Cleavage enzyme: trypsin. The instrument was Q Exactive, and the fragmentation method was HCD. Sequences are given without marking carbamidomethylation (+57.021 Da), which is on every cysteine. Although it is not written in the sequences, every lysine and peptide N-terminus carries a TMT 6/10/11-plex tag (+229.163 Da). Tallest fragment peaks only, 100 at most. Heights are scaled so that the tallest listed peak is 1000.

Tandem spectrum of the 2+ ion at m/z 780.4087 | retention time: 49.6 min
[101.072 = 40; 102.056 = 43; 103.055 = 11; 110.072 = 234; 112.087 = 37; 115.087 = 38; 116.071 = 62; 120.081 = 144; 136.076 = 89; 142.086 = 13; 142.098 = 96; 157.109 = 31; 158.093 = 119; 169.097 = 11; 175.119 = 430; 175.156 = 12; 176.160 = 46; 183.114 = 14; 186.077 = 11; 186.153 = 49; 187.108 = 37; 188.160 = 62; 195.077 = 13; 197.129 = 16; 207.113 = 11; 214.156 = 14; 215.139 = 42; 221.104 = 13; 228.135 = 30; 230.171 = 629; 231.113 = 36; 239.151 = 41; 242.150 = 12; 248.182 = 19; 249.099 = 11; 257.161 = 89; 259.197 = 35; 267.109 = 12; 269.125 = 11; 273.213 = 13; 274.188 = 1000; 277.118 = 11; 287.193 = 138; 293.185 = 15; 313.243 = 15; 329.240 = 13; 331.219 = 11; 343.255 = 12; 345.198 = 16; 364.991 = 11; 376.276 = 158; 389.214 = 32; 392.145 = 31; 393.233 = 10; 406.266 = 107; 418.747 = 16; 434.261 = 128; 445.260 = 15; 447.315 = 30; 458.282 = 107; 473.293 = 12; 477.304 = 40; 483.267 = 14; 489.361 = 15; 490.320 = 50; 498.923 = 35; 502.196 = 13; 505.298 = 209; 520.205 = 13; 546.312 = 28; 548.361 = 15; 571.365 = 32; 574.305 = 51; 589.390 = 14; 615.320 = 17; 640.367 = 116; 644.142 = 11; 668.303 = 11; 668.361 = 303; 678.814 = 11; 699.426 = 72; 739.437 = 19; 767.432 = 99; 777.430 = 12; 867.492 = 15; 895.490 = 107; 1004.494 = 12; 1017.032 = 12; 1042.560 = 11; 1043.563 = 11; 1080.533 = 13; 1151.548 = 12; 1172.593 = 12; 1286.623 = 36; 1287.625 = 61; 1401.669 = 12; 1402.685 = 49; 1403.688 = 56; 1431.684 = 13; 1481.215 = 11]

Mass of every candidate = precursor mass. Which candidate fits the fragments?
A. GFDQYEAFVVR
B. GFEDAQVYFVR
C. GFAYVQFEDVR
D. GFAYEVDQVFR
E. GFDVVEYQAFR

C (GFAYVQFEDVR). Matched b and y ions per candidate: 5 for A, 5 for B, 11 for C, 5 for D and 3 for E.

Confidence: 99%
Assigned peaks: 101.072 = imm. Q; 102.056 = imm. E; 112.087 = imm. R-NH3; 120.081 = imm. F; 136.076 = imm. Y; 157.109 = y1-H2O; 158.093 = y1-NH3; 175.119 = y1; 228.135 = VQ internal; 230.171 = whole tag; 257.161 = y2-NH3; 259.197 = a1; 274.188 = y2; 277.118 = FE internal; 287.193 = b1; 389.214 = y3; 392.145 = FED internal; 406.266 = a2; 434.261 = b2; 477.304 = a3; 505.298 = b3; 520.205 = QFED internal; 640.367 = a4; 668.361 = b4; 739.437 = a5; 767.432 = b5; 867.492 = a6; 895.490 = b6; 1042.560 = b7; 1043.563 = b7 M+1; 1286.623 = b9